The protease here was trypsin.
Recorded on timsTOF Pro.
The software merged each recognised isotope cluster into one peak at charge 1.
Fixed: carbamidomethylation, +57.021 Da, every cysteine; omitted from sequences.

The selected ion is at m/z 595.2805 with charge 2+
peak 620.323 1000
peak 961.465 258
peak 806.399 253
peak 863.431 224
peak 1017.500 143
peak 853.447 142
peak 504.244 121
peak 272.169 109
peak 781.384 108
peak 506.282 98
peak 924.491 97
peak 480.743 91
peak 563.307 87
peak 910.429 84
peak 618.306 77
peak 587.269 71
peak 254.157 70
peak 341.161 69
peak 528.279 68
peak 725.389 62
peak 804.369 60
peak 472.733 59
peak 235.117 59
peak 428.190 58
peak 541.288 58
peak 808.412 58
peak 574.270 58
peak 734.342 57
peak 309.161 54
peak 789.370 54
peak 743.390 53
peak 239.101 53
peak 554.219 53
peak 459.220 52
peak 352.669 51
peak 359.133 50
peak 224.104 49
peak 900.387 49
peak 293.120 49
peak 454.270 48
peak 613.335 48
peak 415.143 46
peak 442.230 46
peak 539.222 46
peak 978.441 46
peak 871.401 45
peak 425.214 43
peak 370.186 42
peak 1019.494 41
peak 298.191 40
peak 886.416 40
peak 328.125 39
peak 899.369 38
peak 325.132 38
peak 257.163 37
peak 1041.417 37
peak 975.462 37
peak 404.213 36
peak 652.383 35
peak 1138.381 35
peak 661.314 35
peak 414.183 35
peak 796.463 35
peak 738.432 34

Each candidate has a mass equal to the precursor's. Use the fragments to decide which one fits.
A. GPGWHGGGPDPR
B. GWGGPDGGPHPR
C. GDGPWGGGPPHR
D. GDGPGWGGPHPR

Candidate D.

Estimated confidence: 0.99
Peak identities:
internal PH	235.117
y2	272.169
internal PGW	341.161
y9^2	480.743
y4	506.282
y5	563.307
y6	620.323
y7-NH3	789.370
y7	806.399
y8	863.431
b10-H2O	900.387
y10	1017.500